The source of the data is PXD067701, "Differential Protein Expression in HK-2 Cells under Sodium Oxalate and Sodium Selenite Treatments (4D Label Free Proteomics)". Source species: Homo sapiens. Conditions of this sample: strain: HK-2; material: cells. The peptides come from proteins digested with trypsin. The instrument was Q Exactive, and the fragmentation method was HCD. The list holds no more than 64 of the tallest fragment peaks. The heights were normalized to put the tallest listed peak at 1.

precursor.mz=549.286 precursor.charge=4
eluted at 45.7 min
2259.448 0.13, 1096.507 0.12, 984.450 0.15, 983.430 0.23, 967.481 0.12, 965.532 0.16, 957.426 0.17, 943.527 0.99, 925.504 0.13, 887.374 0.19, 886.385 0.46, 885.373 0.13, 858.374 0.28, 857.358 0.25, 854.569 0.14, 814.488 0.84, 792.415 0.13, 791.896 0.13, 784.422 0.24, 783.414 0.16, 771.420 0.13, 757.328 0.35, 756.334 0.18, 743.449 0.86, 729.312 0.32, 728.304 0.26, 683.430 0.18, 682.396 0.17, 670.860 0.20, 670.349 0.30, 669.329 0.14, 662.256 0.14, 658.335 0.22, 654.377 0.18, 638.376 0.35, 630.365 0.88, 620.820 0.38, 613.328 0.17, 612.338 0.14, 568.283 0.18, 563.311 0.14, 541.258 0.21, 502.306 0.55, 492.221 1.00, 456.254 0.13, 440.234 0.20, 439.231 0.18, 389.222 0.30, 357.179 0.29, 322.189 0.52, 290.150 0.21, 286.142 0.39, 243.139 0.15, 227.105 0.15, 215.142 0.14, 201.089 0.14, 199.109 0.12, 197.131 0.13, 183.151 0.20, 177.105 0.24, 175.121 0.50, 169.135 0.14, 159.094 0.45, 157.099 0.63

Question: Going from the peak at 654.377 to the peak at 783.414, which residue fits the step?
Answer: The gap comes to 129.037. The residue that fits is glutamate (E), residue mass 129.043.

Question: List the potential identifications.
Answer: SPVADAAGWVDVDKETLQHR
Conf.: confident, 99%
Alternatives: n/a

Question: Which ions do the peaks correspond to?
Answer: y1 (175.121), y3 (440.234), y5 (654.377), y6 (783.414), y7 2+ (456.254), y9 2+ (563.311), y10 2+ (620.820), y11 2+ (670.349), y13 2+ (791.896), b6 (541.258), b8 (669.329), a2 (157.099), immonium W (159.094)

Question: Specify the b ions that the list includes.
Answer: b6 and b8.

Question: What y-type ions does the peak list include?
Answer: y1, y3, y5, y6, y7, y9, y10, y11 and y13.